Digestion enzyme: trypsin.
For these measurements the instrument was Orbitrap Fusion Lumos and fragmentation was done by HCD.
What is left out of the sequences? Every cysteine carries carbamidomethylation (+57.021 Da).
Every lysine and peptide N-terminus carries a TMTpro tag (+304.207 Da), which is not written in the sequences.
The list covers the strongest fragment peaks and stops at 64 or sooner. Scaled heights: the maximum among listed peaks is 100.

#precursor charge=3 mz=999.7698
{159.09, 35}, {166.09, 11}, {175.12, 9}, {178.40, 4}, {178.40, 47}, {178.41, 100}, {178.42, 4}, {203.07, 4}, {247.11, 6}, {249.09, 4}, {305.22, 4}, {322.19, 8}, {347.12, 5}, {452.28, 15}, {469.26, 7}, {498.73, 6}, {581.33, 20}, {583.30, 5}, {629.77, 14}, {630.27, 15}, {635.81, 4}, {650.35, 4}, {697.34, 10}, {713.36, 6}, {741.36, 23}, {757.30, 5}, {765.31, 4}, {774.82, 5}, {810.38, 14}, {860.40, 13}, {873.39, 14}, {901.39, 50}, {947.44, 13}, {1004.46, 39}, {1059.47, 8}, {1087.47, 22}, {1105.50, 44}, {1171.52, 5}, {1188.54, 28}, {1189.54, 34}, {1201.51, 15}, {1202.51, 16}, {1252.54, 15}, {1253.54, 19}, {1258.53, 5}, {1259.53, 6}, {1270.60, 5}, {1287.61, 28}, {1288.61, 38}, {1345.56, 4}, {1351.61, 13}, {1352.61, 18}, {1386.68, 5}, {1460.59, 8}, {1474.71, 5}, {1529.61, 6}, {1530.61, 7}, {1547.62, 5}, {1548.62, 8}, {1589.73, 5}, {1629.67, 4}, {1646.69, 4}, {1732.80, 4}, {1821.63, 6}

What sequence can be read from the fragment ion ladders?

Converting the precursor at m/z 999.7698 (3+) to neutral mass gives 2996.288 Da.

y ladder, read from the C-terminal end, beginning with water plus a proton (19.018):
y1 175.12: +156.10 = R
y2 322.19: +147.07 = F
y3 469.26: +147.07 = F
y4 583.30: +114.04 = N
y5 697.34: +114.04 = N
y6 860.40: +163.06 = Y
y7 947.44: +87.04 = S
y8 1004.46: +57.02 = G
y9 1105.50: +101.04 = T
y10 1252.54: +147.04 = M(+15.99)
y11 1351.61: +99.07 = V
Between the last y ion and the whole peptide (MH+): 1645.68 = an unassigned stretch

With a proton (1.007) as the starting point, the b ladder from the N-terminus reads:
b1 452.28: +451.27 = F with the terminal +304.21
b2 581.33: +129.05 = E
b3 741.36: +160.03 = C(+57.02)
b4 901.39: +160.03 = C(+57.02)
b5 1087.47: +186.08 = W
b6 1201.51: +114.04 = N
b7 1258.53: +57.02 = G
b8 1345.56: +87.03 = S
b9 1460.59: +115.03 = D
b10 1547.62: +87.03 = S
b11 1646.69: +99.07 = V

Matched to FECCWNGSDSVVM(+15.99)TGSYNNFFR, 2996.285 Da calc.

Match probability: 0.99
Assignments: 901.39 is b4 | 1105.50 is y9 | 1004.46 is y8 | 1288.61 is y11-64 iso1 | 159.09 is Imm-W | 1189.54 is y10-64 iso1 | 1188.54 is y10-64 | 1287.61 is y11-64 | 741.36 is b3 | 1087.47 is b5 | 581.33 is b2 | 1253.54 is y10 iso1 | 1352.61 is y11 iso1 | 1202.51 is b6 iso1 | 1201.51 is b6 | 1252.54 is y10 | 452.28 is b1 | 873.39 is a4 | 860.40 is y6 | 1351.61 is y11 | 947.44 is y7 | 697.34 is y5 | 175.12 is y1 | 1059.47 is a5 | 1548.62 is b10 iso1 | 322.19 is y2 | 1460.59 is b9 | 1530.61 is b10-17 | 469.26 is y3 | 1259.53 is b7 iso1 | 1529.61 is b10-18 | 247.11 is int(VM(+15.99)) | 713.36 is a3 | 1386.68 is y12-64 | 1258.53 is b7 | 583.30 is y4 | 1547.62 is b10 | 347.12 is int(CW) | 203.07 is int(SD) | 1629.67 is b11-17 | 1646.69 is b11 | 305.22 is tag ion | 1345.56 is b8 | 249.09 is int(M(+15.99)T) | 1732.80 is y16-64